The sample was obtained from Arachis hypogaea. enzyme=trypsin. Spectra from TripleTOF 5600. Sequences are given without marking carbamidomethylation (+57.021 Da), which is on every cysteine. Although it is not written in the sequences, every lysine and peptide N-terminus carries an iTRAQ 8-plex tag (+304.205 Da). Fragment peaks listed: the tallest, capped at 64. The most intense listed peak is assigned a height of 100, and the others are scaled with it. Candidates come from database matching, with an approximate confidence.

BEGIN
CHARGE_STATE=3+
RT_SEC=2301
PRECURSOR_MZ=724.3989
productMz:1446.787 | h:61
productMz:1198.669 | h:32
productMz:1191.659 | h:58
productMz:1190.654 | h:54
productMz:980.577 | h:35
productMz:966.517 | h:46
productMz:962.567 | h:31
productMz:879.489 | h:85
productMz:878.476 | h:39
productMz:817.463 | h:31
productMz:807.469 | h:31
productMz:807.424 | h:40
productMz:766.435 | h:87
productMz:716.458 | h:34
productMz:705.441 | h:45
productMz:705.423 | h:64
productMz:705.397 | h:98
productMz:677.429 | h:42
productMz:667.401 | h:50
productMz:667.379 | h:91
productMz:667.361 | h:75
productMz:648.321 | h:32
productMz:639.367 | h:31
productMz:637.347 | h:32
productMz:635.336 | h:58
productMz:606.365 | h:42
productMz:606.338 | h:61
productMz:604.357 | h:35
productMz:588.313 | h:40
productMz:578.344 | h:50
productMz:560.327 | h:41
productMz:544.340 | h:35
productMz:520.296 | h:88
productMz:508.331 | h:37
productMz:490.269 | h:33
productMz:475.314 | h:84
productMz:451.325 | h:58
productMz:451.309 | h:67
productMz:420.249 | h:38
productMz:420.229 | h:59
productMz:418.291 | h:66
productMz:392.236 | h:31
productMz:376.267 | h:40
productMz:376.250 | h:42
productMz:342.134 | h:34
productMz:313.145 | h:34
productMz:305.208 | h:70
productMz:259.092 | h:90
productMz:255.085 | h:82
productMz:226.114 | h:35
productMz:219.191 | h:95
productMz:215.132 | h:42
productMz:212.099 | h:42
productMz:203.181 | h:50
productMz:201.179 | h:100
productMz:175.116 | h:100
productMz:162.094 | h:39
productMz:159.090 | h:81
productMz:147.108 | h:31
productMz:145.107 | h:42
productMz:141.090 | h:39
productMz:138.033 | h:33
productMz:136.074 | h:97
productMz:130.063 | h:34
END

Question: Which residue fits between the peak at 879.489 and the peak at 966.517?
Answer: The distance between the peaks is 87.028, which fits the residue mass of serine (S), 87.032.

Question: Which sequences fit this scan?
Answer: SQFVLTPQSYLIVSER [99%]

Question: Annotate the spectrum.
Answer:
* 136.074 = imm Y
* 175.116 = y1
* 490.269 = y4
* 520.296 = b2
* 639.367 = a3
* 667.379 = b3
* 766.435 = b4
* 817.463 = y14-H2O²⁺
* 879.489 = y7
* 962.567 = b6-H2O
* 966.517 = y8
* 980.577 = b6
* 1191.659 = y10

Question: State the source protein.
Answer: Peptidase A1 domain-containing protein (Ahy_Scaffold5g107794, A0A444WQ69), residues 355 to 370; it is shared, with other genes numbering 1.

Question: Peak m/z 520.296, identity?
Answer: m/z 520.296 is b2: the first 2 residues (SQ), charge 1+.

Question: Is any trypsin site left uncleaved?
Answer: No site was missed.